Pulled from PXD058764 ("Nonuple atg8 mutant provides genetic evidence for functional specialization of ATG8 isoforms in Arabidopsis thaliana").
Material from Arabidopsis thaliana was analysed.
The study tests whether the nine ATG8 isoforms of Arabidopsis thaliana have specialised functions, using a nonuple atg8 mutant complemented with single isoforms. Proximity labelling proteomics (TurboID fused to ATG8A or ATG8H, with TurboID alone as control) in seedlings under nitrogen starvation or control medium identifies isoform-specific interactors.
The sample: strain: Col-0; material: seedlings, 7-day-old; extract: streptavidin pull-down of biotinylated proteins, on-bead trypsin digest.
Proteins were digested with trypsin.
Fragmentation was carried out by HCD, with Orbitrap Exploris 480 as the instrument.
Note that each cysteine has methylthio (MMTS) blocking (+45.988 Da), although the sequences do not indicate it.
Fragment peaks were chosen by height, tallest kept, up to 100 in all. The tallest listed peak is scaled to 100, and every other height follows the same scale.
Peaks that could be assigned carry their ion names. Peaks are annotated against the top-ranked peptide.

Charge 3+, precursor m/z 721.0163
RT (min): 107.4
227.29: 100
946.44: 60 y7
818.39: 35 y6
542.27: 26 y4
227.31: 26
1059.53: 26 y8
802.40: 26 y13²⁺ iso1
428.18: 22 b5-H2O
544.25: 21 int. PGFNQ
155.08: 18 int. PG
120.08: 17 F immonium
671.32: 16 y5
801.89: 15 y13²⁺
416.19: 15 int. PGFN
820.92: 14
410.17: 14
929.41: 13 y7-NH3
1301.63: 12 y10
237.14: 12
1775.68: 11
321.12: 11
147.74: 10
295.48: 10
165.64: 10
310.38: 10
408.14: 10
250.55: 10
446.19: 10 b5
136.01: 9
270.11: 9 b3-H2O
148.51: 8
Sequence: EGTSAIPGFNQIQFEGFYR
Confidence: 90%
Other candidates: none
PTMs: none
Elemental formula: C99H141N25O30
Monoisotopic mass: 2160.0276 Da
Share of listed intensity explained: 56%
Bonds covered: 8 of 18
Measured neutral mass: 2160.027 Da
Stretches of unproven order: E1-A5, P7-F9, N10-Q11, G16-R19